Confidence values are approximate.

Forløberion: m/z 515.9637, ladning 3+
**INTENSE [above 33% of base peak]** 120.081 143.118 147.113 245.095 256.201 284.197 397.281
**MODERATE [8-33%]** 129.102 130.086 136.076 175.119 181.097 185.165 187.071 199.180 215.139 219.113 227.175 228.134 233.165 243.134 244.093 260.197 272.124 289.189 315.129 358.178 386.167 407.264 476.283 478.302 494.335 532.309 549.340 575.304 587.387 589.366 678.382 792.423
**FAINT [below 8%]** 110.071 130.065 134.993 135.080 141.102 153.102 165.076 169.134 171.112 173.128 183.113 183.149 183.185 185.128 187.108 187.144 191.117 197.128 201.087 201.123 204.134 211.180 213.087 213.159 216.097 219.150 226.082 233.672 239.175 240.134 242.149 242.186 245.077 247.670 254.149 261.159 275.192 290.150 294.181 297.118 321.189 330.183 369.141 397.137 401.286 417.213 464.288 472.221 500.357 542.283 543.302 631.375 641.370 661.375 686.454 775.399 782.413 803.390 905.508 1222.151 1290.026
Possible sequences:
  [+57.0215]-ILIPM[+15.9949]INEAAFIK: fairly confident
Elemental formula: C72H120N16O19S; Theoretical neutral mass: 1544.8636 Da; Precursor error: +3.6 ppm; Intensity explained: 72%; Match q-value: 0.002; Order not fixed by the main ion series: none
Explained peaks:
| m/z | ion |
|---|---|
| 143.12 | a1+ |
| 120.08 | immonium F |
| 256.20 | a2+ |
| 284.20 | b2+ |
| 245.10 | int(PM[+15.9949]) |
| 397.28 | b3+ |
| 147.11 | y1+ |
| 129.10 | y1-H2O+ |
| 199.18 | int(LI-CO) |
| 260.20 | y2+ |
| 130.09 | y1-NH3+ |
| 549.34 | y5+ |
| 792.42 | y7+ |
| 478.30 | y4+ |
| 678.38 | y6+ |
| 358.18 | int(IPM[+15.9949]) |
| 407.26 | y3+ |
| 227.18 | int(LI) |
| 494.34 | b4+ |
| 233.17 | int(FI-CO) |
| 244.09 | int(NE) |
| 532.31 | y5-NH3+ |
| 386.17 | int(NEAA) |
| 315.13 | int(NEA) |
| 219.11 | int(AF) |
| 272.12 | int(EAA) |
| 575.30 | y10++ |
| 228.13 | int(IN) |
| 905.51 | y8+ |
| 290.15 | int(AAF) |
| 775.40 | y7-NH3+ |
| 201.09 | int(EA) |
| 543.30 | y10-CH4SO++ |
| 204.13 | y3++ |
| 242.19 | y2-H2O+ |
| 472.22 | int(PM[+15.9949]IN) |
| 641.37 | b5+ |
| 226.08 | int(NE-H2O) |
| 261.16 | int(FI) |
| 171.11 | b1+ |
| 191.12 | int(AF-CO) |
| 216.10 | int(NE-CO) |
| 297.12 | int(NEA-H2O) |

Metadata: Sample species: Roseburia intestinalis L1-82. Peptides were produced with trypsin as the protease. Mass spectrometer: Q Exactive. Fragmentation method: HCD.